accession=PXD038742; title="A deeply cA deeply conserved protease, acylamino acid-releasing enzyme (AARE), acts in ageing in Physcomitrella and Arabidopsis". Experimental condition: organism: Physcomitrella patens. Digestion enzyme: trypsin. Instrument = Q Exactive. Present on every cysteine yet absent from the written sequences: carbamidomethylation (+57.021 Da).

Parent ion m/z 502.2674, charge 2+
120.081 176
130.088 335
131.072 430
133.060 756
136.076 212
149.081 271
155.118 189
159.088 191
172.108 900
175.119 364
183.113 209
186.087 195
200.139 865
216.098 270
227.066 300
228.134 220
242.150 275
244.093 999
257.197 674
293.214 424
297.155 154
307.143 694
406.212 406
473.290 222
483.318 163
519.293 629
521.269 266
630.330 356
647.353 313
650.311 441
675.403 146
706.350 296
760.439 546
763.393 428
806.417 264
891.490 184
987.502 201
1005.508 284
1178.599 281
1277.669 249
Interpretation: DQLQIVCK
Conf.: secure
Elemental formula: C42H74N12O14S
Error: +3.4 ppm
Share of listed intensity explained: 33%
Measured neutral mass: 1002.520 Da
Order taken from the database: D1-Q2, C7-K8
Labelled peaks:
| m/z | ion |
|---|---|
| 307.143 | y2 |
| 406.212 | y3 |
| 519.293 | y4 |
| 647.353 | y5 |
| 760.439 | y6 |
| 244.093 | b2 |
| 130.088 | y1-NH3 |
| 630.330 | y5-NH3 |
| 227.066 | b2-NH3 |
| 216.098 | a2 |
Likely co-fragmented peptide: NIVTADKLESTASR [z=3] - y1 175.119, b2 228.134, y5 521.269, y6 650.311, y7 763.393, y8 891.490, y11 1178.599, y12 1277.669